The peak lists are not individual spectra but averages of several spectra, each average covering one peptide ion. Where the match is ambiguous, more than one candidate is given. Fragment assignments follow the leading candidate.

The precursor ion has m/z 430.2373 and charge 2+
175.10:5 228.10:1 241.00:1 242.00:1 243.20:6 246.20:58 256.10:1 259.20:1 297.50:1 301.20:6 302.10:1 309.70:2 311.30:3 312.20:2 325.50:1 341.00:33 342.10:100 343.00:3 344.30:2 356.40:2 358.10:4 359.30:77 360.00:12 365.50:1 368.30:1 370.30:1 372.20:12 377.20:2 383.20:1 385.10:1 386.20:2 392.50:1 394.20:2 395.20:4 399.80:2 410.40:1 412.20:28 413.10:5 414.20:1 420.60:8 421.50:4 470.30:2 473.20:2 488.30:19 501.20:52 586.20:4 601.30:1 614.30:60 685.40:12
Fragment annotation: 175.10: y(1)+, 246.20: y(2)+, 359.30: y(3)+, 488.30: y(4)+, 301.20: y(5)++, 372.20: b(3)+, 501.20: b(4)+, 614.30: b(5)+, 685.40: b(6)+, 344.30: a(3)+, 473.20: a(4)+
Sequence: Q[Gln->pyro-Glu]FLEIAR [98%]
Monoisotopic mass: 858.4600 Da
Explained intensity: 55%
Bonds covered: 5 of 6
From protein: Large ribosomal subunit protein eL38A (rpl3801, Q9USR7)
Residues: 10-16
Taxon: Schizosaccharomyces pombe
Order not shown by the fragments: Q1-F2

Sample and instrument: Taxon: Schizosaccharomyces pombe. Tandem mass spectra were obtained by CID. Low-resolution MS/MS; allow 0.5 m/z on fragment masses.